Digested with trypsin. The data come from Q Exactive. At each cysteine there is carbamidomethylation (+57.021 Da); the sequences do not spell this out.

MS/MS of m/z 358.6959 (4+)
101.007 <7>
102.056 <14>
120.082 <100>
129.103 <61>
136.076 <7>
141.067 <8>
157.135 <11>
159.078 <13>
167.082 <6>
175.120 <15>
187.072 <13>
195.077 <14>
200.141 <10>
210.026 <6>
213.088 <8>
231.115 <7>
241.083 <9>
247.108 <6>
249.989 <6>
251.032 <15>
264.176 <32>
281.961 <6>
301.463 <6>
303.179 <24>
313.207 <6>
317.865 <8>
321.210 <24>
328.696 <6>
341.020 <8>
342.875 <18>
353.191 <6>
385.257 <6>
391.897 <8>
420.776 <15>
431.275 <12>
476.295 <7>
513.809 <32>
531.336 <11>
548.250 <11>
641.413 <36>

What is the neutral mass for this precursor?
First m/z − 1.00728, then × 4: 1430.754 Da.

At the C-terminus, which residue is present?
Residue: arginine (R).

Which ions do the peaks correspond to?
175.120 is y1 | 303.179 is y3 | 431.275 is y4 | 641.413 is y6 | 321.210 is y6^2 | 385.257 is y7^2 | 420.776 is y8^2 | 513.809 is y10^2 | 342.875 is y10^3 | 391.897 is y11^3 | 476.295 is y9-H2O^2 | 241.083 is b2-H2O | 102.056 is a1 | 159.078 is internal-GE-CO | 187.072 is internal-GE | 200.141 is internal-AK | 120.082 is Imm-F

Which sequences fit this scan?
EEFGEAKPLKGAR, probability 0.99

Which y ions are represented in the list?
y1, y3, y4, y6, y7, y8, y10 and y11.

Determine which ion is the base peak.
m/z 120.082 is due to Imm-F, that is, the immonium ion of phenylalanine.

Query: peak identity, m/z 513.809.
The peak at m/z 513.809 is assigned to y10^2, which represents the last 10 residues (GEAKPLKGAR), charge 2+.